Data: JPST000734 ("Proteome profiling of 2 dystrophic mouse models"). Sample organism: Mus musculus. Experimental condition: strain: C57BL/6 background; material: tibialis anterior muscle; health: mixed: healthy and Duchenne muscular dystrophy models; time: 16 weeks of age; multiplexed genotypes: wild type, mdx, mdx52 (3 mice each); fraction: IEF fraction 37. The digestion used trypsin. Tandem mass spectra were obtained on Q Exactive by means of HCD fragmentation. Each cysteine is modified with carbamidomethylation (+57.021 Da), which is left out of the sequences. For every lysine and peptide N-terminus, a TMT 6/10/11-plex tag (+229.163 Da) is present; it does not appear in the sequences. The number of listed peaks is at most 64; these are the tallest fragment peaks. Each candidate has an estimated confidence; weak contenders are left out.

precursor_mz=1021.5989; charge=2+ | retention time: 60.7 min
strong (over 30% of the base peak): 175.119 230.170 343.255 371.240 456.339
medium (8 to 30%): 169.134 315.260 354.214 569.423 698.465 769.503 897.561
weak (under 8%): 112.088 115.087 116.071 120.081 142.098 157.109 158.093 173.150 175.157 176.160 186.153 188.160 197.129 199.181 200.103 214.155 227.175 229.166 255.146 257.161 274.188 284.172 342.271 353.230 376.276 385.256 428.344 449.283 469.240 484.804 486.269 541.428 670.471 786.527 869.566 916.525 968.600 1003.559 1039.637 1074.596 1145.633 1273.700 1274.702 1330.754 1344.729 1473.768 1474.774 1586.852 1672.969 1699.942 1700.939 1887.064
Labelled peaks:
175.119  y_1
274.188  y_2
371.240  y_3
486.269  y_4
916.525  y_8
1003.559  y_9
1074.596  y_10
1145.633  y_11
1273.700  y_12
1344.729  y_13
1473.768  y_14
1586.852  y_15
1699.942  y_16
343.255  b_1
456.339  b_2
569.423  b_3
698.465  b_4
769.503  b_5
897.561  b_6
968.600  b_7
1039.637  b_8
1330.754  b_11
157.109  y_1-H2O
158.093  y_1-NH3
257.161  y_2-NH3
353.230  y_3-H2O
354.214  y_3-NH3
469.240  y_4-NH3
315.260  a_1
428.344  a_2
541.428  a_3
670.471  a_4
869.566  a_6
169.134  internal PV-CO
197.129  internal PV
199.181  internal LL-CO
200.103  internal AQ
227.175  internal LL
112.088  Imm-R-NH3
120.081  Imm-F
230.170  tag ion
1274.702  y_12 M+1
1474.774  y_14 M+1
1700.939  y_16 M+1
Peptide call: ILLEAQAASGFLLDPVR
How sure: confident, 99%
Other contenders: none close
Modified residues: only the fixed ones; Elemental formula: C91[13C]4H157N22[15N]O26; Bonds covered: 14 of 16; Protein: Plectin (Plec, Q9QXS1); Protein positions: 2872-2888; Species: Mus musculus; Precursor neutral mass: 2041.183 Da; Termini: one end was not made by the enzyme; Residues whose order the peaks leave open: G10-F11